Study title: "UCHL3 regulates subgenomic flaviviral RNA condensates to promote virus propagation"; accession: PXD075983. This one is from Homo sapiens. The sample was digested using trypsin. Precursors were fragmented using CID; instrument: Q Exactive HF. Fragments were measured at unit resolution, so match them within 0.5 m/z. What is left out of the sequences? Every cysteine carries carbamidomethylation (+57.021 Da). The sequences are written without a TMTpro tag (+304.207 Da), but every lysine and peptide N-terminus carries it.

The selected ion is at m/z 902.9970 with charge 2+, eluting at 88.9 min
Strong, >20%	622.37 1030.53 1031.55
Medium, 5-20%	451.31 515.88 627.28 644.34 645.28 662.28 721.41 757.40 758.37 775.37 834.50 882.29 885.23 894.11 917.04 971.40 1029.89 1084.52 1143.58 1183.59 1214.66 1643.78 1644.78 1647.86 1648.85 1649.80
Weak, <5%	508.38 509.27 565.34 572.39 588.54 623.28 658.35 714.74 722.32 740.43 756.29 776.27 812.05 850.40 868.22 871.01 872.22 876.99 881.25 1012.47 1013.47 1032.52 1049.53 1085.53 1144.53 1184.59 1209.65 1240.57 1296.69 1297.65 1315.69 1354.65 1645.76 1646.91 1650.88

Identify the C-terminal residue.
Lysine [K].

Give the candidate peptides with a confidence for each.
GFSCGSAIVGGGK
Reliability: 0.99

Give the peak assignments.
y(1) (451.31), y(2) (508.38), y(3) (565.34), y(4) (622.37), y(5) (721.41), y(6) (834.50), y(9) (1049.53), y(10) (1209.65), y(11) (1296.69), b(2) (509.27), b(4) (756.29), b(7) (971.40), b(8) (1084.52), b(9) (1183.59), b(10) (1240.57), b(11) (1297.65), b(12) (1354.65), b(6)-18 (882.29), prec-18^2 (894.11), y(4)+i (623.28), b(8)+i (1085.53), b(9)+i (1184.59)

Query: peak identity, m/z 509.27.
The signal at m/z 509.27 is annotated b(2): the first 2 residues (GF), charge 1+.

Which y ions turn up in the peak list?
y1, y2, y3, y4, y5, y6, y9, y10 and y11.